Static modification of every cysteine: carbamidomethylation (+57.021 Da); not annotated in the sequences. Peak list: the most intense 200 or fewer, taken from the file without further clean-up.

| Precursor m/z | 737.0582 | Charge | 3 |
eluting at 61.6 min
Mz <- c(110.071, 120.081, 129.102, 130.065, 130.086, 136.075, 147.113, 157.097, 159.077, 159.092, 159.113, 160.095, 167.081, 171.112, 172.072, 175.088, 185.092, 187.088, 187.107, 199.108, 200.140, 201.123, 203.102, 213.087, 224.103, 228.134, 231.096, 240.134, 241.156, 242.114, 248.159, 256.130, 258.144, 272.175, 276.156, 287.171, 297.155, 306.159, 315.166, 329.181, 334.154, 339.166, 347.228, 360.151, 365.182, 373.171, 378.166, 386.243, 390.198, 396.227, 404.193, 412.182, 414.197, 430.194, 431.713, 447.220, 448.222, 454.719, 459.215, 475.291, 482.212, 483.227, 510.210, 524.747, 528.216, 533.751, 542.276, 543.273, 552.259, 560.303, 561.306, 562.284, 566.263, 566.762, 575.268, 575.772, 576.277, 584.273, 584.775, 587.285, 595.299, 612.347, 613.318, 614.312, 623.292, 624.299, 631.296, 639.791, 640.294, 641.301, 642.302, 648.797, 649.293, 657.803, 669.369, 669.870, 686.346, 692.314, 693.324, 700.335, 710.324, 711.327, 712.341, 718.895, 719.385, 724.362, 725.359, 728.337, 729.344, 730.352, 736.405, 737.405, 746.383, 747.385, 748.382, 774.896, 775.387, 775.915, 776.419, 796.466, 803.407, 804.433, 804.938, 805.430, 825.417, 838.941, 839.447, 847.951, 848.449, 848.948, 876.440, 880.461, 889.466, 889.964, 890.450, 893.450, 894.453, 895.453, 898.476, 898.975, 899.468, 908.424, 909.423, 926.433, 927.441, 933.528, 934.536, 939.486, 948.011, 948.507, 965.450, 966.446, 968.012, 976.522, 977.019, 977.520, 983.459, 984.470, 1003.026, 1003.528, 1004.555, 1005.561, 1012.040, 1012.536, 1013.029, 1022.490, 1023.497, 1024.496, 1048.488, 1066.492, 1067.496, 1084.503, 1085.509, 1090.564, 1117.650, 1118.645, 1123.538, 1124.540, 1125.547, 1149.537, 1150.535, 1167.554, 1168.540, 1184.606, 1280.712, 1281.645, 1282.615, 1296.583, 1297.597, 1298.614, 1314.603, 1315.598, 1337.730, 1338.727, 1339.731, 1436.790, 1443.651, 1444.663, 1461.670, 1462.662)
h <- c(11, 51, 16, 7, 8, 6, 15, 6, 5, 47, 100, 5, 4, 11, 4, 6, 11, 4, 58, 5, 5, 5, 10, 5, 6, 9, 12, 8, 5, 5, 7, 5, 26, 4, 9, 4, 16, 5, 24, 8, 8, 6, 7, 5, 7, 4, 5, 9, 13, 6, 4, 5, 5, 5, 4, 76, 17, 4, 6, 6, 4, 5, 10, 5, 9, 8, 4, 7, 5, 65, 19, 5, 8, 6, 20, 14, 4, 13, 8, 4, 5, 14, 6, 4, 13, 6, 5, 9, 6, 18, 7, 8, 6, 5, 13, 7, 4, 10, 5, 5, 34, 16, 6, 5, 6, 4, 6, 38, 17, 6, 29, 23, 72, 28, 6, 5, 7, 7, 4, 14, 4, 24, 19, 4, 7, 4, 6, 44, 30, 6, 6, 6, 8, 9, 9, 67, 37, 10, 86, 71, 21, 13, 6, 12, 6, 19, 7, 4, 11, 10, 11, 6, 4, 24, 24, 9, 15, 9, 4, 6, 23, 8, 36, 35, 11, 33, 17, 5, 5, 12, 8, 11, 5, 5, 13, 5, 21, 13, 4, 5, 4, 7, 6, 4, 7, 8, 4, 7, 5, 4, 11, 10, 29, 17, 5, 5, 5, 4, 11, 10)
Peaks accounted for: 159.11 a2+, 898.48 y17++, 898.98 y17++ iso1, 187.11 b2+, 847.95 y16++, 1012.04 y20++, 1012.54 y20++ iso1, 848.45 y16++ iso1, 1337.73 y12+, 258.14 b3+, 976.52 y19++, 977.02 y19++ iso1, 804.43 y15++, 315.17 b4+, 1004.56 y9+, 933.53 y8+, 804.94 y15++ iso1, 1338.73 y12+ iso1, 129.10 y1-H2O+, 297.16 b4-H2O+, 147.11 y1+, 796.47 y7+, 612.35 y5+, 1117.65 y10+, 669.37 y12++, 110.07 imm H, 171.11 int. VA, 1013.03 y20++ iso2, 948.01 y18++, 948.51 y18++ iso1, 889.96 y17-NH3++, 977.52 y19++ iso2, 228.13 int. QV, 1005.56 y9+ iso1, 240.13 b3-H2O+, 329.18 int. QVT, 130.09 y1-NH3+, 889.47 y17-H2O++, 248.16 y2+, 1280.71 y11+, 347.23 y3+, 934.54 y8+ iso1, 775.92 y14++, 669.87 y12++ iso1, 848.95 y16++ iso2, 136.08 imm Y, 396.23 b5-H2O+, 475.29 y4+, 1003.53 y20-NH3++, 839.45 y16-NH3++, 157.10 int. GV, 1118.65 y10+ iso1, 718.90 y13++, 360.15 int. TSGN, 1436.79 y13+, 1339.73 y12+ iso2, 201.12 int. VT, 200.14 int. QV-CO, 968.01 y19-NH3++, 939.49 y18-NH3++, 287.17 a4+, 838.94 y16-H2O++, 172.07 int. GN, 776.42 y14++ iso1, 1003.03 y20-H2O++
Proposed sequence: SVAGVTSGNVGYLAHAIHQVTK
Assignment confidence: 99%
Mods: none
Elemental formula: C97H157N29O30
Intensity explained: 41%
Cleavages seen: 19 of 21
Protein: Aspartate aminotransferase, mitochondrial (Got2, P05202)
Taxon: Mus musculus
Specificity: one end was not made by the enzyme
Residues the ladder does not order: S1-V2, A16-I17

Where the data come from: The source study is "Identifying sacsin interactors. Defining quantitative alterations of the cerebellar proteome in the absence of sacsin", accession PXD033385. The study's record names Homo sapiens and Mus musculus. Sample details: strain: C57BL/6; material: cerebellum; genotype: wild type; extract: whole tissue lysate (8 M urea); method: Orbitrap Exploris 480. For digestion, trypsin was used. For these spectra the fragmentation method was HCD.